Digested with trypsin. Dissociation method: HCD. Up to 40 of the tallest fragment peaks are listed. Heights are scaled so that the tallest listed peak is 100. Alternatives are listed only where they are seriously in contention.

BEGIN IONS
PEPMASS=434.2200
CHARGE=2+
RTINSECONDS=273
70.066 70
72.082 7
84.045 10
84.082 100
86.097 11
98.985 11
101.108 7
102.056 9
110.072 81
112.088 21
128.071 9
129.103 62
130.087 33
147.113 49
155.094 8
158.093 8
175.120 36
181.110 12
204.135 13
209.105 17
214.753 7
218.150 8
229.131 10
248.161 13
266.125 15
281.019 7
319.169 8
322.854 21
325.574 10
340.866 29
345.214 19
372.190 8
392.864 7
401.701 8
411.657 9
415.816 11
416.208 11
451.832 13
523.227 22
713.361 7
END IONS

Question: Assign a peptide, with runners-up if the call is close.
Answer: HQQEPTK
Chance of being right: 98%

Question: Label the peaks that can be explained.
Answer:
imm. P 70.066
imm. E-H2O 84.045
imm. K-NH3 84.082
imm. K 101.108
imm. E 102.056
imm. H 110.072
y1-H2O 129.103
y1-NH3 130.087
y1 147.113
y2 248.161
b2 266.125
y3 345.214
b4 523.227

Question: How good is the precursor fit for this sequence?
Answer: The calculated m/z comes out at 434.2196, for an error of +0.9 ppm.

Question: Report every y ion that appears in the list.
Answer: y1, y2 and y3.

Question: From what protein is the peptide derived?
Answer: VPS35 endosomal protein-sorting factor-like (VPS35L, Q7Z3J2), residues 596 to 602.

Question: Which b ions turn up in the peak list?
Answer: b2 and b4.